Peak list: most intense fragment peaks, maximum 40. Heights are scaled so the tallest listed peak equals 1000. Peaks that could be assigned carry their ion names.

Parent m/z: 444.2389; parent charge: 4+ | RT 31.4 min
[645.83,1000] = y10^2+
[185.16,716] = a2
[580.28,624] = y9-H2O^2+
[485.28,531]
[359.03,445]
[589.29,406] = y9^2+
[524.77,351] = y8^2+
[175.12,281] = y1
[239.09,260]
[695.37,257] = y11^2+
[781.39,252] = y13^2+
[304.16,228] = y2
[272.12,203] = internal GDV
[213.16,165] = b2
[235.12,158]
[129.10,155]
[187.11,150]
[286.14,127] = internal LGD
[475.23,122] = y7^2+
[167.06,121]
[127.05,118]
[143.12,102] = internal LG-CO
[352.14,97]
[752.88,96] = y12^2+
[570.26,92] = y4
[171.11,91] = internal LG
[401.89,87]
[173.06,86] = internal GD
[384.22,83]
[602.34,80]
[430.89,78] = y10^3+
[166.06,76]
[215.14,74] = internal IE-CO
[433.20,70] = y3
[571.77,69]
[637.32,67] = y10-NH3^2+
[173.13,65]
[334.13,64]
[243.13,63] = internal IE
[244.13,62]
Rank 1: VLGDVIEVH(+57.02)GKHEER
ID confidence: tentative
Not ruled out: VLGDVIEVHGK(+57.02)HEER [speculative]

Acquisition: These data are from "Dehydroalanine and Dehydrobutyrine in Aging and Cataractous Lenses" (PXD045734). The sample was sourced from Homo sapiens. Sample conditions: material: lens fiber cells; extract: urea-insoluble fraction; lens region: cortex. The digesting enzyme was trypsin. Fragmentation: HCD; instrument: Q Exactive.